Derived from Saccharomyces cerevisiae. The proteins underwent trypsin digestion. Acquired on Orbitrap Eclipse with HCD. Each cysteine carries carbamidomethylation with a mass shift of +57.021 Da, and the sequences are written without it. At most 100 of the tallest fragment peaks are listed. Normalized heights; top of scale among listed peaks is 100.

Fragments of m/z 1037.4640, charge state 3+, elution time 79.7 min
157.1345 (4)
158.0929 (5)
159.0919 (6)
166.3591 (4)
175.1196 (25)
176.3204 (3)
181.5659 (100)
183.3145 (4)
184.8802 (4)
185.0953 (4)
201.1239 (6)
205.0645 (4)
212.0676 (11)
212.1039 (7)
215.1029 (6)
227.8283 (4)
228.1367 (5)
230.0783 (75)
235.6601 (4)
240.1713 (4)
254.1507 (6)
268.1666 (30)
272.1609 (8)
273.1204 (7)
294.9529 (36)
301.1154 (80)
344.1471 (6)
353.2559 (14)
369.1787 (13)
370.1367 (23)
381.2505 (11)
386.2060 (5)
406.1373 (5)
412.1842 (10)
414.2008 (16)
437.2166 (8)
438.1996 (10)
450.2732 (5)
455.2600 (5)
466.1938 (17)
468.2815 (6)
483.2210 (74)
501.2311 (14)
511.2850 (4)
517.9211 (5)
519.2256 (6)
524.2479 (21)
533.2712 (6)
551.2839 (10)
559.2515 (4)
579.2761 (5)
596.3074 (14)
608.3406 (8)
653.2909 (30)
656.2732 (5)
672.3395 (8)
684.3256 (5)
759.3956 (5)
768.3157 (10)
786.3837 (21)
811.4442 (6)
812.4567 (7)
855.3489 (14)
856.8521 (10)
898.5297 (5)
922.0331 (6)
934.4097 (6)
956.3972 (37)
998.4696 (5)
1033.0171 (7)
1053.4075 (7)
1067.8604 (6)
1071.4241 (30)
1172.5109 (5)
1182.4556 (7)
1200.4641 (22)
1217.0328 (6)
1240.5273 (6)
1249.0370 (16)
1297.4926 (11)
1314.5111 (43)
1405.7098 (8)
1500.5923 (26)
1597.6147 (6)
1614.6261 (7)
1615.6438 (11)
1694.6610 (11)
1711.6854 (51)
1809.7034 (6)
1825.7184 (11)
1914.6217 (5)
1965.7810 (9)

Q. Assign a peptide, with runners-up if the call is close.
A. DNAISIPGIISGM(ox)NPNWNEDTSDESFDR
Estimated probability: 98%

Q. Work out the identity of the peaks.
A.
- b3, 301.12
- b2, 230.08
- b5-H2O, 483.22
- y14, 1711.69
- y11, 1314.51
- y8, 956.40
- y9, 1071.42
- y5, 653.29
- internal-IPG, 268.17
- y12, 1500.59
- y1, 175.12
- y10, 1200.46
- y4, 524.25
- y22 2+, 1249.04
- b4, 414.20
- b5, 501.23
- b6-H2O, 596.31
- y7, 855.35
- y14-NH3, 1694.66
- internal-IPGI, 381.25
- b2-H2O, 212.07
- y15, 1825.72
- y11-NH3, 1297.49
- y6, 768.32
- y17-CH4SO, 1965.78
- y3, 437.22
- internal-AIS, 272.16
- a3, 273.12
- internal-NP, 212.10
- y10-H2O, 1182.46
- y9-H2O, 1053.41
- y13, 1614.63
- internal-PGIIS, 468.28
- immonium W, 159.09
- y22-CH4SO 2+, 1217.03
- internal-AIS-H2O, 254.15
- internal-IS, 201.12
- y22-NH3 2+, 1240.53
- y13-NH3, 1597.61
- y1-NH3, 158.09
- internal-SGM(ox)N, 406.14
- a4, 386.21
- internal-GM(ox), 205.06

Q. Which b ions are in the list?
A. b2, b3, b4 and b5.